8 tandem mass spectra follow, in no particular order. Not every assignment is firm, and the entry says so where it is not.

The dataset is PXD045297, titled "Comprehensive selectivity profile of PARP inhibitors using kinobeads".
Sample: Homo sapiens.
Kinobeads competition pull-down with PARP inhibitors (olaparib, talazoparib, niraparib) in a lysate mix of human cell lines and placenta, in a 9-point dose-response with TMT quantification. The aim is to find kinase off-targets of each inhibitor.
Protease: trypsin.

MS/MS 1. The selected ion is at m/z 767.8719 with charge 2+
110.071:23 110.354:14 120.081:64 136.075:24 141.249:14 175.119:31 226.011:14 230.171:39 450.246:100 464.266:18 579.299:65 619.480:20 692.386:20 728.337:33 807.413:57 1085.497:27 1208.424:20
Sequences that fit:
1) [TMT6plex]-SFDLDYDFQR | 99%
Annotated peaks:
120.08: F immonium
136.08: Y immonium
175.12: y1
230.17: cleaved tag
450.25: y3
464.27: b2
579.30: b3
692.39: b4
728.34: y5
807.41: b5
1085.50: b7

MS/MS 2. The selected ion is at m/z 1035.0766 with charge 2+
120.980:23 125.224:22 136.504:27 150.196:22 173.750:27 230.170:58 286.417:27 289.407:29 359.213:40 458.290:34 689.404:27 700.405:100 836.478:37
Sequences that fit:
1) [TMT6plex]-EVLEHPWITANSSK[TMT6plex] | 80%
Annotated peaks:
230.17: cleaved tag
359.21: b1
458.29: b2
700.41: b4
836.48: y6

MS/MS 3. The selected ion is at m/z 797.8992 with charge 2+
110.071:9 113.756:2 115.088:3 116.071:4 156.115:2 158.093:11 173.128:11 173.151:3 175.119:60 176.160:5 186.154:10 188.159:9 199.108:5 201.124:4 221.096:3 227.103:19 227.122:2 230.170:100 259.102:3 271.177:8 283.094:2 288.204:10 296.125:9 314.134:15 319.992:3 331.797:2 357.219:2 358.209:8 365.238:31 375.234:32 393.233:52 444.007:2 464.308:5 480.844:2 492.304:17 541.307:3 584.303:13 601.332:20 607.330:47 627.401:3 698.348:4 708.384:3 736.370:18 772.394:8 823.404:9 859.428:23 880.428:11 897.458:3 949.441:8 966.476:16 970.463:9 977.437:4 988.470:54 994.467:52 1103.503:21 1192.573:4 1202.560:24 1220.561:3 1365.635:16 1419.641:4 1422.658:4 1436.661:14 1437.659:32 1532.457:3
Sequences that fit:
1) [TMT6plex]-YVDESGNPESIR | 99%
Annotated peaks:
158.09: y1-NH3
173.13: int SI-CO
175.12: y1
199.11: int PE-CO
201.12: int SI
227.10: int PE
230.17: cleaved tag
259.10: int SGN
271.18: y2-NH3
288.20: y2
296.13: int PES-H2O
314.13: int PES
357.22: y3-H2O
358.21: y3-NH3
365.24: a1
375.23: y3
393.23: b1
464.31: a2
492.30: b2
584.30: y5-NH3
601.33: y5
607.33: b3
698.35: y6-NH3
736.37: b4
772.39: y7
823.40: b5
859.43: y8
880.43: b6
966.48: a7
970.46: y9-H2O
977.44: b7-NH3
988.47: y9
994.47: b7
1103.50: y10
1192.57: a9
1202.56: y11
1220.56: b9

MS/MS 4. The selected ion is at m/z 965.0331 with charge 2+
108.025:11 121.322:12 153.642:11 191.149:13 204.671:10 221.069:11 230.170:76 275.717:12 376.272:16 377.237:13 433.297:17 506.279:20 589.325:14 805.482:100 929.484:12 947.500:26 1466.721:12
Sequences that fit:
1) [TMT6plex]-FEM[Oxidation]LTGSLPFQGK[TMT6plex] | 85%
Annotated peaks:
230.17: cleaved tag
376.27: y1
377.24: b1
433.30: y2
506.28: b2
805.48: y5
947.50: b7-CH4SO

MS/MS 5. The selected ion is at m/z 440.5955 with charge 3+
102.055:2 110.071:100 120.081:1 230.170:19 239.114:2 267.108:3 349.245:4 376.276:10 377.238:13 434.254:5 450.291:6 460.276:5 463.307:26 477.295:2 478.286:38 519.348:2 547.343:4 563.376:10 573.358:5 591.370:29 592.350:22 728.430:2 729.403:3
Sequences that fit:
1) [TMT6plex]-FTLHESK[TMT6plex] | 99%
Annotated peaks:
102.06: E immonium
110.07: H immonium
120.08: F immonium
230.17: cleaved tag
239.11: int HE-CO
267.11: int HE
349.25: a1
376.28: y1
377.24: b1
450.29: a2
460.28: b2-H2O
463.31: y2
478.29: b2
563.38: a3
573.36: b3-H2O
591.37: b3
592.35: y3
728.43: b4
729.40: y4

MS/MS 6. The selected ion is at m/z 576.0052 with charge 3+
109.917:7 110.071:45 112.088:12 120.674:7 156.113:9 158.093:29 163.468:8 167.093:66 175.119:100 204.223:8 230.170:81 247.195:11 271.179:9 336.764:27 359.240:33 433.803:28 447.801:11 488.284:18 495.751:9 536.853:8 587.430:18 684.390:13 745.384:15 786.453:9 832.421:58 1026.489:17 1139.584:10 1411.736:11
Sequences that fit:
1) [TMT6plex]-K[TMT6plex]IH[Carbamidomethyl]SQEEALR | 90%
Annotated peaks:
110.07: H immonium
112.09: R-NH3 immonium
158.09: y1-NH3
175.12: y1
230.17: cleaved tag
271.18: y2-NH3
359.24: y3
447.80: b3 2+
488.28: y4
587.43: b1
684.39: b7 2+
745.38: y6
832.42: y7
1026.49: y8
1139.58: y9

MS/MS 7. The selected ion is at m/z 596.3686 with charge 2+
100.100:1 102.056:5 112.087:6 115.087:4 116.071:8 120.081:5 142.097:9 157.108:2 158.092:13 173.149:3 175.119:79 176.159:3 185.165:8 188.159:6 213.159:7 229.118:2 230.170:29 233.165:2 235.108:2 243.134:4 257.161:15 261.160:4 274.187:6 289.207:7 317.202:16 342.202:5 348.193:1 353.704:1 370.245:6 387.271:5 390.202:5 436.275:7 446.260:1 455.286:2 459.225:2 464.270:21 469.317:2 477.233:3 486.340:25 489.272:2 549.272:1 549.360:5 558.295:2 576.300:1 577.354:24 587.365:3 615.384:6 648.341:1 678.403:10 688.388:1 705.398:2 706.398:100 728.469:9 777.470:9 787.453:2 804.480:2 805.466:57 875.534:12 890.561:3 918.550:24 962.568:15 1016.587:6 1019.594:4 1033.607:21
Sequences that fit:
1) [TMT6plex]-SFLEVLVR | 99%
Annotated peaks:
102.06: E immonium
112.09: R-NH3 immonium
120.08: F immonium
157.11: y1-H2O
158.09: y1-NH3
175.12: y1
185.17: int VL-CO
213.16: int VL
229.12: int EV
230.17: cleaved tag
233.17: int FL-CO
243.13: int LE
257.16: y2-NH3
261.16: int FL
274.19: y2
289.21: a1
317.20: b1
342.20: int LEV
370.25: y3-NH3
387.27: y3
390.20: int FLE
436.28: a2
446.26: b2-H2O
455.29: int LEVL
464.27: b2
469.32: y4-NH3
486.34: y4
489.27: int FLEV
549.36: a3
577.35: b3
587.37: precursor-H2O 2+
615.38: y5
678.40: a4
688.39: b4-H2O
706.40: b4
728.47: y6
777.47: a5
787.45: b5-H2O
805.47: b5
875.53: y7
890.56: a6
918.55: b6

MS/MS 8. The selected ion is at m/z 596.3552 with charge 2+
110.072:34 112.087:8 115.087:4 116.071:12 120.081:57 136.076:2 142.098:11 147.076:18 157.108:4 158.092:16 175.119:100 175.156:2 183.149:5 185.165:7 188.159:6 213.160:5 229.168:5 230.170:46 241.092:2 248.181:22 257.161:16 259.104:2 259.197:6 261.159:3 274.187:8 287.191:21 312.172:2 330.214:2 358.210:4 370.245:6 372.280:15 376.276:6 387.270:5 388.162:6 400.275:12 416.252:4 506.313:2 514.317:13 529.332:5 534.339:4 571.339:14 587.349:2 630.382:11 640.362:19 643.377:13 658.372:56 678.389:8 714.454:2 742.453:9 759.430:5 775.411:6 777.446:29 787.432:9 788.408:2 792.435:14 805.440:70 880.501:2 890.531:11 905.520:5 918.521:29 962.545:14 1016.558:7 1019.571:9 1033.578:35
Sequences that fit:
1) [TMT6plex]-GINGSFLVR | 99%
Annotated peaks:
112.09: R-NH3 immonium
120.08: F immonium
157.11: y1-H2O
158.09: y1-NH3
175.12: y1
185.17: int LV-CO
213.16: int LV
230.17: cleaved tag
241.09: int NGS-H2O
257.16: y2-NH3
259.10: int NGS
259.20: a1
261.16: int FL
274.19: y2
287.19: b1
370.25: y3-NH3
372.28: a2
387.27: y3
400.28: b2
514.32: b3
534.34: y4
571.34: b4
587.35: precursor-H2O 2+
640.36: b5-H2O
658.37: b5
678.39: y6
775.41: y7-NH3
777.45: a6
787.43: b6-H2O
788.41: b6-NH3
792.44: y7
805.44: b6
890.53: a7
905.52: y8
918.52: b7